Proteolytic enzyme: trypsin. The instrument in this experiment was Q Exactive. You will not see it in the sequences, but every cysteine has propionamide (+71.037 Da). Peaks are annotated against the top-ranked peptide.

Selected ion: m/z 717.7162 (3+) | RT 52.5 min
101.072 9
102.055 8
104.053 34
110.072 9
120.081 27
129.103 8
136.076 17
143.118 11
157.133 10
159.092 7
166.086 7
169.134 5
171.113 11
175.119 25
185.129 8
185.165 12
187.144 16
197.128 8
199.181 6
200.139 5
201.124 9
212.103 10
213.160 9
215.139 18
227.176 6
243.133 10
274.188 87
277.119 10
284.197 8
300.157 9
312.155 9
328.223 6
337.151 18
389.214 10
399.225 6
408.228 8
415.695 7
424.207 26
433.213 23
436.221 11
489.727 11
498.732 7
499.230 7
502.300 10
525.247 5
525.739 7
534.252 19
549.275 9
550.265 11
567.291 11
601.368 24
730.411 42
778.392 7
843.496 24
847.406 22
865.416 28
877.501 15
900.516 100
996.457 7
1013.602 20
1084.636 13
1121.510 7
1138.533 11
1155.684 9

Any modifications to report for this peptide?
Negative.

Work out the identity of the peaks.
175.119 y1; 274.188 y2; 389.214 y3; 502.300 y4; 601.368 y5; 730.411 y6; 843.496 y7; 900.516 y8; 1013.602 y9; 1084.636 y10; 1155.684 y11; 567.291 b5; 778.392 b7; 865.416 b8; 996.457 b9; 1138.533 b11; 337.151 b3-NH3; 436.221 b4-NH3; 549.275 b5-H2O; 550.265 b5-NH3; 847.406 b8-H2O; 1121.510 b11-NH3; 101.072 a1; 143.118 LG-CO internal; 157.133 AL-CO internal; 171.113 LG internal; 185.129 AL internal; 185.165 VI-CO internal; 212.103 NP internal; 213.160 VI internal; 215.139 IE-CO internal; 243.133 IE internal; 284.197 LGI internal; 300.157 GIE internal; 399.225 GIEV internal; 102.055 imm(E); 104.053 imm(M)

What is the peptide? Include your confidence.
QPQVNPNSMAALGIEVIDVR - 0.99

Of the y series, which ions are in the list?
y1, y2, y3, y4, y5, y6, y7, y8, y9, y10 and y11.

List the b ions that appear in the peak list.
b5, b7, b8, b9 and b11.

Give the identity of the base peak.
The peak at m/z 900.516 is y8: the last 8 residues (GIEVIDVR), charge 1+.

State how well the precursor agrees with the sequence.
theoretical_mz=717.7124; error=+5.3 ppm.